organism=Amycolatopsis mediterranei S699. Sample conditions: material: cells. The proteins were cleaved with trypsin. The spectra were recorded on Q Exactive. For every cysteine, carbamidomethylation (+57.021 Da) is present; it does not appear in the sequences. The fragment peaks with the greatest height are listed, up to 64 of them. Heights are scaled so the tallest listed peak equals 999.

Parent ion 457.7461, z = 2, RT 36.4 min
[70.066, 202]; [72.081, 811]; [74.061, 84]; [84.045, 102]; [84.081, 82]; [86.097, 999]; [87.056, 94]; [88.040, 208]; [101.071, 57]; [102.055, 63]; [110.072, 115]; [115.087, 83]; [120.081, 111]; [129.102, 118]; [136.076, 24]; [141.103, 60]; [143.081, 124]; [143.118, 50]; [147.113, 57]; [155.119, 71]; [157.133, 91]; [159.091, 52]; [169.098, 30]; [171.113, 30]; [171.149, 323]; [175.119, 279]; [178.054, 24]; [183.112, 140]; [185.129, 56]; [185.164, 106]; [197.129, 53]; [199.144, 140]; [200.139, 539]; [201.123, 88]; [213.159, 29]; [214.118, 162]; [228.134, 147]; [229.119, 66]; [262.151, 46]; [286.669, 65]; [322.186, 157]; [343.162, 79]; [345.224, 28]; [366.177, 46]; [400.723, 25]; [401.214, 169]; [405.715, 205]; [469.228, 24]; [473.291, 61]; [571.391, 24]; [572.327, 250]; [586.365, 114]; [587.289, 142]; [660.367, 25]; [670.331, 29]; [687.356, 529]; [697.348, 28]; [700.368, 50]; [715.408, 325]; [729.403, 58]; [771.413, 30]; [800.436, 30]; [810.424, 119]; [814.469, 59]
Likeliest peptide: NLDLHFR, 98%
Calculated monoisotopic mass: 913.4770 Da
Backbone bonds with an ion: 5 of 6
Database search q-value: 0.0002
Protein match: DsbA oxidoreductase (RAM_34970, A0A9R0P391)
Residues: 36-42
Marked peaks: {"immonium L/I": 86.10, "a2": 200.14, "y5": 687.36, "y1": 175.12, "y4": 572.33, "immonium D": 88.04, "y2": 322.19, "b2": 228.13, "immonium H": 110.07, "immonium F": 120.08, "a1": 87.06, "internal LD-28": 201.12, "b3": 343.16, "internal LD": 229.12, "y4(2+)": 286.67, "internal DLH": 366.18, "y6": 800.44, "y5-17": 670.33, "y6(2+)": 400.72}